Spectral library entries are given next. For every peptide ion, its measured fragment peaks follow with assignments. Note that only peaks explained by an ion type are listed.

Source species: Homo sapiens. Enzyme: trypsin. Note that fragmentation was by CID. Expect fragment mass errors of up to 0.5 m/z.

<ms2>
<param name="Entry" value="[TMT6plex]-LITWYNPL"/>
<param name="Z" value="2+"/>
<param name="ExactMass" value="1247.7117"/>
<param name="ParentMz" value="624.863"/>
<data>
<pt peak_mz="229.1" ab="4292" label="y2"/>
<pt peak_mz="343.2" ab="1158" label="b1 or y3"/>
<pt peak_mz="456.3" ab="668" label="b2"/>
<pt peak_mz="506.2" ab="722" label="y4"/>
<pt peak_mz="557.2" ab="439" label="b3"/>
<pt peak_mz="616.2" ab="4985" label="p-18^2"/>
<pt peak_mz="692.2" ab="1340" label="y5"/>
<pt peak_mz="743.2" ab="864" label="b4"/>
<pt peak_mz="744.3" ab="214" label="b4 isotope"/>
<pt peak_mz="793.2" ab="474" label="y6"/>
<pt peak_mz="906.4" ab="1814" label="y7 or b5"/>
<pt peak_mz="1020.6" ab="10000" label="b6"/>
</data>
</ms2>
Posterior probability: 0.99